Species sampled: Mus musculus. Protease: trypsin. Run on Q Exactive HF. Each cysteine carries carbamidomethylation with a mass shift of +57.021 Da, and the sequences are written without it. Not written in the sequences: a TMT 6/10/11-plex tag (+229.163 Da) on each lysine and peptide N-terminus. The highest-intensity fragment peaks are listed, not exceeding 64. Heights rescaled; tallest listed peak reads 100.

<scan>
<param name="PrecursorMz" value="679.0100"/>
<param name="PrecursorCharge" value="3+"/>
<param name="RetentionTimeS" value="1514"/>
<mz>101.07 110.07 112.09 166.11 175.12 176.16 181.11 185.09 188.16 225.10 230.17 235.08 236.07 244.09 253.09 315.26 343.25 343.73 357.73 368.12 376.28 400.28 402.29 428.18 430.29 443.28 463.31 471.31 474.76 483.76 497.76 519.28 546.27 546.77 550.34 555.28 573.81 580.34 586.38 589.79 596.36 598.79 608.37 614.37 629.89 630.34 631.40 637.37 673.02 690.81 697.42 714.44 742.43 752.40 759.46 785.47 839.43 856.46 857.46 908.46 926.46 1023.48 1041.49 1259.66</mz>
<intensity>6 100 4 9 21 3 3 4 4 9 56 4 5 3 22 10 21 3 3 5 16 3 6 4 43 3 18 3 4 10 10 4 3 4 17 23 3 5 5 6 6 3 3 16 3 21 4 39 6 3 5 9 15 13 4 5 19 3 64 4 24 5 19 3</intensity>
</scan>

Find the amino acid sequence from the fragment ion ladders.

For precursor m/z 679.0100 and charge 3+: neutral mass 2034.008 Da.

Here is the y series, read from the C-terminus and starting from water plus a proton (19.018):
y1 376.28: +357.26 = K(+229.16)
y2 463.31: +87.03 = S
y3 550.34: +87.03 = S
y4 637.37: +87.03 = S
y5 752.40: +115.03 = D
y6 839.43: +87.03 = S
y7 926.46: +87.03 = S
y8 1041.49: +115.03 = D
What is left from the last y ion to MH+: 993.53 = a stretch of undetermined residues

b series, read from the N-terminus, starting from a proton (1.007):
b1 343.25: +342.24 = L/I with the terminal +229.16
b2 430.29: +87.04 = S
b4 614.37: +184.08 = tentatively P + S, order unknown
b5 742.43: +128.06 = Q
b6 857.46: +115.03 = D

Given the precursor mass, the b ion at 857.46 and the y ion at 1041.49 break bonds that are 137.07 apart: H

These singly charged ions give only part of the sequence: LS[184.08]QDHDSSDSSSK. L = Leu or Ile.

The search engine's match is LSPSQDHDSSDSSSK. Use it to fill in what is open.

PS accounts for the 184.08 gap (calc. 184.085).
Total: 2033.991 Da calculated, 2034.008 Da from the precursor.

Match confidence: confident, 99%
Labelled peaks: 110.07: Imm-H, 857.46: b6, 230.17: whole tag, 430.29: b2, 637.37: y4, 926.46: y7, 555.28: b8^2, 253.09: internal DH, 343.25: b1, 1041.49: y8, 839.43: y6, 463.31: y2, 550.34: y3, 376.28: y1, 614.37: b4, 742.43: b5, 752.40: y5, 497.76: b7^2, 315.26: a1, 225.10: internal DH-CO, 714.44: a5, 402.29: a2, 596.36: b4-H2O, 589.79: y9^2, 101.07: Imm-Q, 368.12: internal DHD, 586.38: a4, 1023.48: y8-H2O, 908.46: y7-H2O, 428.18: internal PSQD, 546.77: b8-NH3^2, 185.09: internal SP, 546.27: b8-H2O^2, 690.81: b11-H2O^2, 598.79: b9^2, 244.09: internal QD